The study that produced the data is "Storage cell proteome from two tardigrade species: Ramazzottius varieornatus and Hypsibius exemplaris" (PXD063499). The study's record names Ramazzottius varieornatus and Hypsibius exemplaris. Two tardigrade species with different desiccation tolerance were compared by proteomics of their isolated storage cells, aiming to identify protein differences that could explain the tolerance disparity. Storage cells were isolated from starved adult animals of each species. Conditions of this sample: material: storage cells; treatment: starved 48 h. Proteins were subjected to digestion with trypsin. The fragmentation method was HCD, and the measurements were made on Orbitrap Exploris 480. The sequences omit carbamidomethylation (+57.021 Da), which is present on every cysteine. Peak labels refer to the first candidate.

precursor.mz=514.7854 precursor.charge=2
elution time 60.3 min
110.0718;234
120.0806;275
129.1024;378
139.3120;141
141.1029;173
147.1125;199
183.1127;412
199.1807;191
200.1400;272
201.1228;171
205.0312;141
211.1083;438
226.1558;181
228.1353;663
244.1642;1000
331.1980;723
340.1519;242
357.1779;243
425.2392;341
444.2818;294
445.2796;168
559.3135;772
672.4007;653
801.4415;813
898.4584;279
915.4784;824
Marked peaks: 147.11: y1 +K; 244.16: y2 +P; 331.20: y3 +S; 444.28: y4 +L; 559.31: y5 +D; 672.40: y6 +L; 801.44: y7 +E; 915.48: y8 +N; 228.14: b2 +LN; 357.18: b3 +E; 129.10: y1-H2O; 226.16: y2-H2O; 898.46: y8-NH3; 211.11: b2-NH3; 340.15: b3-NH3; 200.14: a2; 183.11: LS-H2O internal; 201.12: LS internal
Top hit: LNELDLSPK
Est. probability: 99%
Elemental formula: C45H77N11O16
Theoretical neutral mass: 1027.5550 Da
Mass error: +1.2 ppm
Intensity explained: 84%
Protein's organism: Ramazzottius varieornatus
Precursor neutral mass: 1027.556 Da